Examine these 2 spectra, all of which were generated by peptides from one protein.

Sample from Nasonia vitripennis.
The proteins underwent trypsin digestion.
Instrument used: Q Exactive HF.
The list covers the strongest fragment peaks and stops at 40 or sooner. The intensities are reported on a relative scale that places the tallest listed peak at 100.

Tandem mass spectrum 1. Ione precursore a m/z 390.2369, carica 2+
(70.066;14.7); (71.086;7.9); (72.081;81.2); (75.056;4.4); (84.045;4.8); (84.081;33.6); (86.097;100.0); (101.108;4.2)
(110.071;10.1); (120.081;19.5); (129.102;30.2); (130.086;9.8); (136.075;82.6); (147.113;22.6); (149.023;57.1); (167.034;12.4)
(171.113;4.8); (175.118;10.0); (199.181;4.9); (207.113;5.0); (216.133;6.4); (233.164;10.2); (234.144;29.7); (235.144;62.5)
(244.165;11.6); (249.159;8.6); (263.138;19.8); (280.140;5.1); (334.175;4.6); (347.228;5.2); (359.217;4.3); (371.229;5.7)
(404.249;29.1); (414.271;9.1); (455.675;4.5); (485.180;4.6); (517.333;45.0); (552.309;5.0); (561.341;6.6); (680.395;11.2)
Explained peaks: {"147.113": "y1", "234.144": "y2", "347.228": "y3", "404.249": "y4", "517.333": "y5", "680.395": "y6", "263.138": "b2", "129.102": "y1-18", "130.086": "y1-17", "216.133": "y2-18", "235.144": "a2", "171.113": "int. IG", "334.175": "int. YIG", "371.229": "int. IGLS", "72.081": "immonium V", "84.081": "immonium K-17", "86.097": "immonium L/I", "101.108": "immonium K", "136.075": "immonium Y"}
Candidates, best first: {"VYIGLSK": 0.99}

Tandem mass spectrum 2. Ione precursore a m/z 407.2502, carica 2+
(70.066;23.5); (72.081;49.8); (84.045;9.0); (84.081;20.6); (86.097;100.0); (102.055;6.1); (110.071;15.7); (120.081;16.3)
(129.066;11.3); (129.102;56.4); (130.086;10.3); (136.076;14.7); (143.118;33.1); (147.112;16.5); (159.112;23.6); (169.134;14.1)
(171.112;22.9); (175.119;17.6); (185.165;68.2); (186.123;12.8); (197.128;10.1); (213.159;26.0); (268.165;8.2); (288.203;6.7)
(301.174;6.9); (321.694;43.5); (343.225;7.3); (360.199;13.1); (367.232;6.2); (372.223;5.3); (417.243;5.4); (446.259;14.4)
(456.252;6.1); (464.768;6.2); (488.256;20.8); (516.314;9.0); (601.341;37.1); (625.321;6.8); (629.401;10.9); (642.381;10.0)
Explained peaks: {"175.119": "y1", "360.199": "y3", "488.256": "y4", "601.341": "y5", "301.174": "y5^2", "213.159": "b2", "185.165": "a2", "72.081": "immonium V", "84.045": "immonium Q-17", "86.097": "immonium L/I"}
Candidates, best first: {"LVIQQGR": 0.98}
Another precursor seems to contribute: VAPVAVEK (2+, m/z 406.75): y1 147.112, b2 171.112, b3 268.165, b4 367.232, y4 446.259, y6 642.381

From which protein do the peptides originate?
Chromatin-remodeling complex ATPase chain Iswi (A0A7M7T655).

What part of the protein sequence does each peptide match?
VYIGLSK (378-384), LVIQQGR (596-602).

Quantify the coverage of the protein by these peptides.
1% coverage, from 14 of 1023 residues.